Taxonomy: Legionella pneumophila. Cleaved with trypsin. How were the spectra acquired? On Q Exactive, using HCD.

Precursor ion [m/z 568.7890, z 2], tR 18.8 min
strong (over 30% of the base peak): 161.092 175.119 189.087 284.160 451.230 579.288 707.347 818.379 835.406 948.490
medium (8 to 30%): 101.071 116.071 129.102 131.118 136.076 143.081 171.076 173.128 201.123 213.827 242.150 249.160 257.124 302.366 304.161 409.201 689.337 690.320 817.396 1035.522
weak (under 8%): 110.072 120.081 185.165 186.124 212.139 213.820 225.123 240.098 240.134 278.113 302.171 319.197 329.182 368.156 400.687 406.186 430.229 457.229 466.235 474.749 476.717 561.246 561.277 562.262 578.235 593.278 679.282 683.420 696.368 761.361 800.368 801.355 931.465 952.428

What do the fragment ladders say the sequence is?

A neutral mass of 1135.563 Da follows from the precursor at m/z 568.7890 with charge 2+.

The y series is read from the C-terminus and starts from water plus a proton (19.018):
y1 175.119: +156.101 = R
y2 304.161: +129.042 = E
y3 451.230: +147.069 = F
y4 579.288: +128.058 = Q
y5 707.347: +128.059 = Q
y6 835.406: +128.059 = Q
y7 948.490: +113.084 = L/I
y8 1035.522: +87.032 = S
Interval from the last y ion to the full peptide (MH+): 101.05 = T

b series, read from the N-terminus, starting from a proton (1.007):
b2 189.087: +188.080 = a gap, perhaps G + M, or S + T
b3 302.171: +113.084 = L/I
b4 430.229: +128.058 = Q

So the match is TSLQQQFER, and its mass works out to 1135.562 Da. The steps do not tell L from I, so the letters chosen there are not shown by the ladders.

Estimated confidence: 99%
Annotated peaks:
* 101.071 = imm Q
* 120.081 = imm F
* 161.092 = a2
* 171.076 = b2-H2O
* 173.128 = internal SL-CO
* 175.119 = y1
* 189.087 = b2
* 201.123 = internal SL
* 242.150 = internal LQ
* 257.124 = internal QQ
* 284.160 = b3-H2O
* 302.171 = b3
* 304.161 = y2
* 329.182 = internal SLQ
* 409.201 = y6-H2O 2+
* 430.229 = b4
* 451.230 = y3
* 466.235 = y7-NH3 2+
* 474.749 = y7 2+
* 561.277 = y4-H2O
* 562.262 = y4-NH3
* 579.288 = y4
* 689.337 = y5-H2O
* 690.320 = y5-NH3
* 707.347 = y5
* 817.396 = y6-H2O
* 818.379 = y6-NH3
* 835.406 = y6
* 931.465 = y7-NH3
* 948.490 = y7
* 1035.522 = y8